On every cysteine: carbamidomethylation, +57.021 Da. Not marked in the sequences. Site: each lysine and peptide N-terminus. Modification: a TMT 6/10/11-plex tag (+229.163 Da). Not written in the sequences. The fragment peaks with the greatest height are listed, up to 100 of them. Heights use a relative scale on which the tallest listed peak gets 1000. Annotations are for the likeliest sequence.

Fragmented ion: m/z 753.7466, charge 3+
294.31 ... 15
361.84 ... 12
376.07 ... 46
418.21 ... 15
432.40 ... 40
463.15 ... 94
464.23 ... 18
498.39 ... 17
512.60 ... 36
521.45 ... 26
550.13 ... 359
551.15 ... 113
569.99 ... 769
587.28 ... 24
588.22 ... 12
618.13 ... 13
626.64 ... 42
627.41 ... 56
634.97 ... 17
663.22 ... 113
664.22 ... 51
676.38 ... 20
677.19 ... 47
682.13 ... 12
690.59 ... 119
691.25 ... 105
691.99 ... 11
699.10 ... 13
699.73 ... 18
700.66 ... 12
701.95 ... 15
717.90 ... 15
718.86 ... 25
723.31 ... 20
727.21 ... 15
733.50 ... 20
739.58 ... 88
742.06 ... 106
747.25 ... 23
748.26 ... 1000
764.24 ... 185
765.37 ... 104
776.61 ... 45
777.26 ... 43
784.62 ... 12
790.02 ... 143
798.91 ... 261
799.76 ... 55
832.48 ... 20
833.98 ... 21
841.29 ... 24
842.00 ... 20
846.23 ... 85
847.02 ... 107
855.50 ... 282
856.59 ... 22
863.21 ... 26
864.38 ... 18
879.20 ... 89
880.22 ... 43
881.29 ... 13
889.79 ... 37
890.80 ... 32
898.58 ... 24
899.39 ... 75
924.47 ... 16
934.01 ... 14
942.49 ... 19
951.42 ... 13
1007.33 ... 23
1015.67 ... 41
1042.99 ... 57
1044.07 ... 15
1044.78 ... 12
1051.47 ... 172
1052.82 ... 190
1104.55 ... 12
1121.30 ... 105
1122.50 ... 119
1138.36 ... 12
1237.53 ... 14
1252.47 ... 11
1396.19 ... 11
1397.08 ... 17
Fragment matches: 376.07 = y1 | 463.15 = y2 | 550.13 = y3 | 663.22 = y4 | 764.24 = y5 | 879.20 = y6 | 1007.33 = y7 | 587.28 = b1 | 569.99 = b5^2 | 1252.47 = b6 | 626.64 = b6^2 | 690.59 = b7^2 | 748.26 = b8^2 | 798.91 = b9^2 | 855.50 = b10^2 | 747.25 = y5-NH3 | 846.23 = b10-H2O^2 | 889.79 = b11-H2O^2 | 739.58 = b8-H2O^2 or b8-NH3^2 | 790.02 = b9-H2O^2 or b9-NH3^2 | 1121.30 = y8 or b5-NH3 | 464.23 = y2 M+1 | 551.15 = y3 M+1 | 588.22 = b1 M+1 | 664.22 = y4 M+1 | 765.37 = y5 M+1 | 880.22 = y6 M+1
Call: KYICDNQDTISSK
How sure: 99%
Close rivals: none
Modified residues: only the fixed ones
Formula: C89[13C]12H166N21[15N]3O31S
Cleavages seen: 9 of 12
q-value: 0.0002
Taxon: Bos taurus
Observed mass: 2258.218 Da
Specificity: one end was not made by the enzyme
Order not fixed by the main ion series: Y2-D5

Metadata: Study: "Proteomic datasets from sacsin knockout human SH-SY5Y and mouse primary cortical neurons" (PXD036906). The sample material stems from Mus musculus. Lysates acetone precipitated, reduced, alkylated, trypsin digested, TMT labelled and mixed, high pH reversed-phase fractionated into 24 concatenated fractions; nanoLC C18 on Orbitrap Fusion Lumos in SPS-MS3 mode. Digest: trypsin. Fragmentation was carried out by CID. The fragment scans are low resolution (about ±0.5 m/z).